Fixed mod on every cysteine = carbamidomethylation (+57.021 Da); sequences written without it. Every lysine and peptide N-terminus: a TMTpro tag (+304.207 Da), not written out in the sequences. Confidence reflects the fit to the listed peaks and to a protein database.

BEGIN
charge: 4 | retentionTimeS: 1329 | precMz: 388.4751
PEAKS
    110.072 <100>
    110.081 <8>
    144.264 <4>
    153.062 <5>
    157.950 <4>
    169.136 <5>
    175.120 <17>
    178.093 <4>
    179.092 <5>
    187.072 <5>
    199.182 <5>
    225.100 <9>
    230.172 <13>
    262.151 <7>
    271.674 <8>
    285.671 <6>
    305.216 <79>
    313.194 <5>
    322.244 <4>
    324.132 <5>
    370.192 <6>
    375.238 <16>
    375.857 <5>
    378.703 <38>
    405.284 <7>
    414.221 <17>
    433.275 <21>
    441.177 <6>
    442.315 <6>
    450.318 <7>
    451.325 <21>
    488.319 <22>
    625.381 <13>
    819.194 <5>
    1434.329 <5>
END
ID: QHADAVHLISR
Estimated probability: 99%
Elemental formula: C61[13C]7H112N20[15N]2O19
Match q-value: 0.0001
Species: Mus musculus
Observed mass: 1549.871 Da
Order taken from the database: A3-D4
Peak identities: 110.072 [Imm-H], 175.120 [y1+], 187.072 [internal-AD], 262.151 [y2+], 285.671 [b2++], 305.216 [tag ion], 313.194 [y5++], 324.132 [internal-HAD], 370.192 [b4-NH3++], 375.238 [y3+], 378.703 [b4++], 405.284 [a1+], 414.221 [b5++], 433.275 [b1+], 488.319 [y4+], 625.381 [y5+]

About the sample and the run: Sampled organism(s): Mus musculus. Conditions of this sample: material: medial prefrontal cortex. Digestion of the proteins employed trypsin. The data come from Orbitrap Fusion Lumos.